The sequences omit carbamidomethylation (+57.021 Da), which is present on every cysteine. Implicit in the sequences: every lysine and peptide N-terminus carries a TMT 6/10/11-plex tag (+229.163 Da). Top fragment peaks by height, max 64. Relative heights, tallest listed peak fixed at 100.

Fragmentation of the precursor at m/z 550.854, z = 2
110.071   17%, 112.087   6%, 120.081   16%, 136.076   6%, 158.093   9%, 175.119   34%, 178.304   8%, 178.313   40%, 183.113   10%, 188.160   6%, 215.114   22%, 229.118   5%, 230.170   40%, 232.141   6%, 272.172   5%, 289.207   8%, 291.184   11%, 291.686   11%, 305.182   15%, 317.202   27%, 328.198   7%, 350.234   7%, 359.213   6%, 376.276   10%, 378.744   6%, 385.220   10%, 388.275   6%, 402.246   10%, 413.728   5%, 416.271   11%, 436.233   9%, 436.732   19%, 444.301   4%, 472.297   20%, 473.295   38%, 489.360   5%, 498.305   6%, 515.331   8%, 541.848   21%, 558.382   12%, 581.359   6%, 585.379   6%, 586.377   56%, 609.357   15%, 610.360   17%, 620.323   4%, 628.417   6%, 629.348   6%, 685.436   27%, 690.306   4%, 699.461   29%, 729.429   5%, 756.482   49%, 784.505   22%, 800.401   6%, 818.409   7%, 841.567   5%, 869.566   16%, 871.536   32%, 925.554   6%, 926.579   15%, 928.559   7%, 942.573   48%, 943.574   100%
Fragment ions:
175.119	y1 +R
232.141	y2 +G
402.246	y4 +GL
515.331	y5 +I
628.417	y6 +I
685.436	y7 +G
784.505	y8 +V
317.202	b1 +S
416.271	b2 +V
473.295	b3 +G
586.377	b4 +I
699.461	b5 +I
756.482	b6 +G
869.566	b7 +L
926.579	b8 +G
158.093	y1-NH3
215.114	y2-NH3
328.198	y3-NH3
385.220	y4-NH3
498.305	y5-NH3
289.207	a1
388.275	a2
558.382	a4
841.567	a7
541.848	precursor-H2O^2
112.087	imm(R-NH3)
230.170	whole tag
Top candidate: SVGIIGLGR
Confidence in the match: 50%
Close rivals: SVGLLGLGR, probability 50%
These differ only by I and L, which have the same mass.
Neutral mass: 1099.693 Da

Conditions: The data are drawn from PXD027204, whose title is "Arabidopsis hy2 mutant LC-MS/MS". In terms of species, the sample is from Arabidopsis thaliana. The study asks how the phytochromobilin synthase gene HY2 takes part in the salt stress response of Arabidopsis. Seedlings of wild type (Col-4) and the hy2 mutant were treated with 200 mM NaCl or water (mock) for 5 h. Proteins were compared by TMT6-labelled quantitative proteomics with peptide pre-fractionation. Conditions of this sample: strain: Col-4; material: seedlings; genotype: wild type; medium: half-strength Murashige and Skoog, 1% sucrose, agar; fraction: 5. Proteins were digested with trypsin. MS/MS on Orbitrap Fusion Lumos, fragmentation by HCD.